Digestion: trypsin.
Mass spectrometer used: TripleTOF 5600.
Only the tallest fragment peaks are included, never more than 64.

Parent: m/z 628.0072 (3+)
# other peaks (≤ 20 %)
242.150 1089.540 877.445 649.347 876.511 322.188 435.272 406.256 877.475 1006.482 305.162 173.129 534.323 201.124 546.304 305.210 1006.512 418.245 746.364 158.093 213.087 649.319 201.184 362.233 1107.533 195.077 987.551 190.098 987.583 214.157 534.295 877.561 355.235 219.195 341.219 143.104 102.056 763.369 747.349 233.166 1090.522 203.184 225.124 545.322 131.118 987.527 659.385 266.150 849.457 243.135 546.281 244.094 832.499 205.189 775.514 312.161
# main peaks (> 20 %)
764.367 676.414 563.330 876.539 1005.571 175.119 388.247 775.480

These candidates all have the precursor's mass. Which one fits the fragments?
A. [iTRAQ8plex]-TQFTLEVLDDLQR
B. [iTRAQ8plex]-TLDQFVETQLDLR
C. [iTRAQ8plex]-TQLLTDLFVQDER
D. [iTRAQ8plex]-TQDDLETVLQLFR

[iTRAQ8plex]-TQDDLETVLQLFR, listed as D. Matched b and y ion counts: 5 for A, 2 for B, 3 for C and 16 for D.

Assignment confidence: very strong
Peak assignments: 102.056 is imm(E), 158.093 is y1-NH3, 173.129 is internal-TV-CO, 175.119 is y1, 201.124 is internal-TV, 214.157 is internal-LQ-CO, 225.124 is internal-LE-H2O, 242.150 is internal-LQ, 243.135 is internal-LE, 244.094 is internal-QD, 305.162 is y2-NH3, 322.188 is y2, 341.219 is internal-VLQ, 355.235 is internal-LQL, 388.247 is y6 2+, 406.256 is b1, 418.245 is y3-NH3, 435.272 is y3, 534.323 is b2, 545.322 is y4-H2O, 546.304 is y4-NH3, 563.330 is y4, 649.347 is b3, 659.385 is y5-NH3, 676.414 is y5, 746.364 is b4-H2O, 747.349 is b4-NH3, 764.367 is b4, 775.480 is y6, 849.457 is a5, 876.539 is y7, 877.445 is b5, 987.551 is y8-H2O, 1005.571 is y8, 1006.512 is b6, 1089.540 is b7-H2O, 1090.522 is b7-NH3, 1107.533 is b7